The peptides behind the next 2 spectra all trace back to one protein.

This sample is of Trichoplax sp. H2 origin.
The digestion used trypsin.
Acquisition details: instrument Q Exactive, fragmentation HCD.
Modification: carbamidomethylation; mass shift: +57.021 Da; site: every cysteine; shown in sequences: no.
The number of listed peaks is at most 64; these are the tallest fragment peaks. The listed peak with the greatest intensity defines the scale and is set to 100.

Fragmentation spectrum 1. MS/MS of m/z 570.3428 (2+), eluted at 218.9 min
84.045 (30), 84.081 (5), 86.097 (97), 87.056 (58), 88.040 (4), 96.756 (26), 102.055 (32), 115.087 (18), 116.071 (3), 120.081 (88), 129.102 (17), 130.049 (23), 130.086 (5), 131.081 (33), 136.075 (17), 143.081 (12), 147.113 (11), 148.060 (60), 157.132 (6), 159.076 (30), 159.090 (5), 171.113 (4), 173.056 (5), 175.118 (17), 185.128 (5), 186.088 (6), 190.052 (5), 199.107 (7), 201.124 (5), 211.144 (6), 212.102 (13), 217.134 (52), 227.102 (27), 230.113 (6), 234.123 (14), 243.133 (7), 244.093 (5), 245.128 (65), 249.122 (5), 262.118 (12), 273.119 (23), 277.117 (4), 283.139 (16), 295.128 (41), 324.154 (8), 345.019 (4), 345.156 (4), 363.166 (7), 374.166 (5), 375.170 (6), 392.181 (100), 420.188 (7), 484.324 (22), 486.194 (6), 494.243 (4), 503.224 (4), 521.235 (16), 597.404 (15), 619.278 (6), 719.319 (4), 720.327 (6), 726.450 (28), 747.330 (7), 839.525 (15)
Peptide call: AASALELPLVR (99%)
Fragment matches:
84.045 30 imm. E-H2O
84.081 5 ?
86.097 97 imm. L/I
87.056 58 ?
88.040 4 ?
96.756 26 ?
102.055 32 imm. E
115.087 18 a2+
116.071 3 ?
120.081 88 ?
129.102 17 ?
130.049 23 ?
130.086 5 ?
131.081 33 ?
136.075 17 ?
143.081 12 b2+
147.113 11 ?
148.060 60 ?
157.132 6 ?
159.076 30 ?
159.090 5 ?
171.113 4 ?
173.056 5 ?
175.118 17 y1+
185.128 5 ?
186.088 6 ?
190.052 5 ?
199.107 7 ?
201.124 5 ?
211.144 6 ?
212.102 13 b3-H2O+
217.134 52 ?
227.102 27 ?
230.113 6 b3+
234.123 14 ?
243.133 7 ?
244.093 5 ?
245.128 65 ?
249.122 5 ?
262.118 12 ?
273.119 23 ?
277.117 4 ?
283.139 16 b4-H2O+
295.128 41 ?
324.154 8 ?
345.019 4 ?
345.156 4 ?
363.166 7 ?
374.166 5 ?
375.170 6 ?
392.181 100 ?
420.188 7 ?
484.324 22 y4+
486.194 6 ?
494.243 4 ?
503.224 4 ?
521.235 16 ?
597.404 15 y5+
619.278 6 ?
719.319 4 ?
720.327 6 ?
726.450 28 y6+
747.330 7 ?
839.525 15 y7+

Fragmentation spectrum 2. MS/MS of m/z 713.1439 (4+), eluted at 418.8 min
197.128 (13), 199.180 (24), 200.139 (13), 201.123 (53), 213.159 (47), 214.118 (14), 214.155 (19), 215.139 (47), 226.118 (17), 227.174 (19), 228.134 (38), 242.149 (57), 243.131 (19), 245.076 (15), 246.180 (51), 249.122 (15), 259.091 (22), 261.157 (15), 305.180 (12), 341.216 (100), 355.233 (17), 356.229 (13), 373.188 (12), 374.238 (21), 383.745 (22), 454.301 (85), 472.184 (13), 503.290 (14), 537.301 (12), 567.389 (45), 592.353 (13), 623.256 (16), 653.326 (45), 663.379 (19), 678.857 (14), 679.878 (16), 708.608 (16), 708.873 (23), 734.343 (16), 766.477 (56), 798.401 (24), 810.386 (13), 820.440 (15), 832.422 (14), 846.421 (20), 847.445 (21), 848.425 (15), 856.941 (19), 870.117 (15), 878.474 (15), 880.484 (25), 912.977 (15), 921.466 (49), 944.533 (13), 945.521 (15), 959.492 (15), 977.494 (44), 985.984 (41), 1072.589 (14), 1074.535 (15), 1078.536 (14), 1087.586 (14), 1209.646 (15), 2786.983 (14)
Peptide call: IVQLIQALEEVQEFHQLETNLQVK (99%)
Fragment matches:
197.128 13 ?
199.180 24 int LI-CO
200.139 13 int VQ-CO
201.123 53 ?
213.159 47 b2+
214.118 14 ?
214.155 19 int QL-CO
215.139 47 int LE-CO
226.118 17 ?
227.174 19 int LI
228.134 38 int VQ
242.149 57 int QL
243.131 19 int LE
245.076 15 ?
246.180 51 y2+
249.122 15 ?
259.091 22 int EE
261.157 15 ?
305.180 12 ?
341.216 100 b3+
355.233 17 int QLI
356.229 13 y3-H2O+
373.188 12 ?
374.238 21 y3+
383.745 22 ?
454.301 85 b4+
472.184 13 ?
503.290 14 ?
537.301 12 ?
567.389 45 b5+
592.353 13 ?
623.256 16 ?
653.326 45 ?
663.379 19 ?
678.857 14 y11++
679.878 16 ?
708.608 16 ?
708.873 23 p-NH3++++
734.343 16 ?
766.477 56 b7+
798.401 24 y13-H2O++
810.386 13 ?
820.440 15 ?
832.422 14 ?
846.421 20 ?
847.445 21 ?
848.425 15 y14-NH3++
856.941 19 y14++
870.117 15 ?
878.474 15 ?
880.484 25 ?
912.977 15 ?
921.466 49 y15++
944.533 13 y8+
945.521 15 ?
959.492 15 ?
977.494 44 ?
985.984 41 y16++
1072.589 14 y9+
1074.535 15 ?
1078.536 14 ?
1087.586 14 ?
1209.646 15 y10+
2786.983 14 ?

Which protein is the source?
WASH complex subunit strumpellin (TRIADDRAFT_27621, B3S1C5, Trichoplax adhaerens).

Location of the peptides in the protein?
IVQLIQALEEVQEFHQLETNLQVK (497-520), AASALELPLVR (588-598).

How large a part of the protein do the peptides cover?
covered=35; length=1165 residues; coverage=3%